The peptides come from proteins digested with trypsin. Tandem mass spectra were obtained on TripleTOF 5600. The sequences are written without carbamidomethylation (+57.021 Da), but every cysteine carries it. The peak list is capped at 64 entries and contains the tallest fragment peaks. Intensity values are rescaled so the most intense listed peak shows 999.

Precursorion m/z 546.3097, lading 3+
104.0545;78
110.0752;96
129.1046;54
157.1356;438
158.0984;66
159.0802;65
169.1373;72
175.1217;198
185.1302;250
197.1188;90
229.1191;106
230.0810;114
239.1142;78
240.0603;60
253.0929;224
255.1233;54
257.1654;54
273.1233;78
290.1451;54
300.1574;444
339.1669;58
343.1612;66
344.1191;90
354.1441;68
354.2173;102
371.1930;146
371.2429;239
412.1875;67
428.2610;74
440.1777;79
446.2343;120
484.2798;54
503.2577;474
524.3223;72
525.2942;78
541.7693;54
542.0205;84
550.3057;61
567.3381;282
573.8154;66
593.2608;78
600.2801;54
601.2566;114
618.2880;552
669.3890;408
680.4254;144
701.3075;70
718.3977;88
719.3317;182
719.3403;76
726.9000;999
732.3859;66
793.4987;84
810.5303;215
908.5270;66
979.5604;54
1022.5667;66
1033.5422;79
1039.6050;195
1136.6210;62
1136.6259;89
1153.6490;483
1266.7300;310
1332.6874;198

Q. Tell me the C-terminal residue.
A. Residue: arginine (R).

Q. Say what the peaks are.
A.
- 175.12: y1 +R
- 371.24: y3 +PV
- 810.53: y7
- 1039.61: y10 +GGD
- 1153.65: y11 +N
- 1266.73: y12 +L
- 669.39: y13++ +A
- 726.90: y14++ +D
- 185.13: b2 +AL
- 300.16: b3 +D
- 371.19: b4 +A
- 484.28: b5 +L
- 257.17: y2-NH3
- 354.22: y3-NH3
- 567.34: y5-NH3
- 680.43: y6-NH3
- 793.50: y7-NH3
- 908.53: y8-NH3
- 1022.57: y10-NH3
- 1136.62: y11-NH3
- 718.40: y14-NH3++
- 157.14: a2
- 229.12: internal LD
- 343.16: internal GGDL
- 344.12: internal NGGD

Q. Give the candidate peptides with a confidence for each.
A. ALDALNGGDLIGRPVR (almost certain, 99%)